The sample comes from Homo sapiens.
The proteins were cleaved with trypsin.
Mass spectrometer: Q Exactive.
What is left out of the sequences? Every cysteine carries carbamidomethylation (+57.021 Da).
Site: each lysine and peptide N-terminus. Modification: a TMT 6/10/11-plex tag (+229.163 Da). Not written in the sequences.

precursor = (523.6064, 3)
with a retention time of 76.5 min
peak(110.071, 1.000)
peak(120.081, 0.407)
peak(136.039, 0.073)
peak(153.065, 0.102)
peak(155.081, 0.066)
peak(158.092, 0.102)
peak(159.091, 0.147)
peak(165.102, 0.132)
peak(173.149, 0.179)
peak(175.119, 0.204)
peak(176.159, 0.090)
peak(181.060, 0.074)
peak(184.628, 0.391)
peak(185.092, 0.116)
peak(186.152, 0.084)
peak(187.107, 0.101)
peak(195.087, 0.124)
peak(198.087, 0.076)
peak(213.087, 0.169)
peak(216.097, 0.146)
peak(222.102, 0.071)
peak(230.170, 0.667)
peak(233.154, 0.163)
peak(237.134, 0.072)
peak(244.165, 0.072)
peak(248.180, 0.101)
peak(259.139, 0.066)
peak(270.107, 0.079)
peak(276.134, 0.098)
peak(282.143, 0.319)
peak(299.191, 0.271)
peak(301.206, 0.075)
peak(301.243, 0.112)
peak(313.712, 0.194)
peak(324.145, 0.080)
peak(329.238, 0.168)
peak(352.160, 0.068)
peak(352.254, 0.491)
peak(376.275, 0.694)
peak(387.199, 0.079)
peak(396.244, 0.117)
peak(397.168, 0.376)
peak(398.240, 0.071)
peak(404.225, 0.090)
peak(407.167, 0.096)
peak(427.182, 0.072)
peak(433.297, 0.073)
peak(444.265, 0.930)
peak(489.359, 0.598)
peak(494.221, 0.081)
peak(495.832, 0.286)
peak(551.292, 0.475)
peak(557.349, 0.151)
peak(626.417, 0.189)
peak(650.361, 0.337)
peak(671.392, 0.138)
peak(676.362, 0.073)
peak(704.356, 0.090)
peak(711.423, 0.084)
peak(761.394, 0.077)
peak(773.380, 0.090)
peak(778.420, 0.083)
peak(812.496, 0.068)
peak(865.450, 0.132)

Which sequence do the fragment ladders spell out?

From precursor m/z 523.6064 and charge 3+, the neutral mass comes to 1567.797 Da.

Beginning at water plus a proton (19.018), read the y ions from the C-terminus:
y1 175.119: +156.101 = R
y3 404.225: +229.106 = possibly Q + T
y4 551.292: +147.067 = F
y5 650.361: +99.069 = V
y6 778.420: +128.059 = Q
y7 865.450: +87.030 = S
Taking the last y ion from MH+ leaves 703.35 = a stretch of undetermined residues

From the N-terminus, the b series, with one proton (1.007) as its origin:
b1 397.168: +396.161 = S(+79.97) with the terminal +229.16
b2 494.221: +97.053 = P
b4 704.356: +210.135 = possibly L/I + P

Together the steps give S(+79.97)P[210.135]SQVF[229.106]R, with each open stretch written as its mass.

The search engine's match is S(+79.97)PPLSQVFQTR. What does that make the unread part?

PL weighs 210.137, for the gap of 210.135.
QT weighs 229.106, for the gap of 229.106.
Whole peptide: calculated 1567.796 Da, measured 1567.797.

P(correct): 99%
Marked peaks: {"Imm-F": 120.081, "y1-17": 158.092, "y1": 175.119, "tag ion": 230.170, "y2-17": 259.139, "y3-17": 387.199, "b2-98": 396.244, "b1": 397.168, "y3": 404.225, "b2": 494.221, "y4": 551.292, "y5": 650.361, "a4": 676.362, "b4": 704.356, "y6-17": 761.394, "b5-18": 773.380, "y6": 778.420, "y7": 865.450}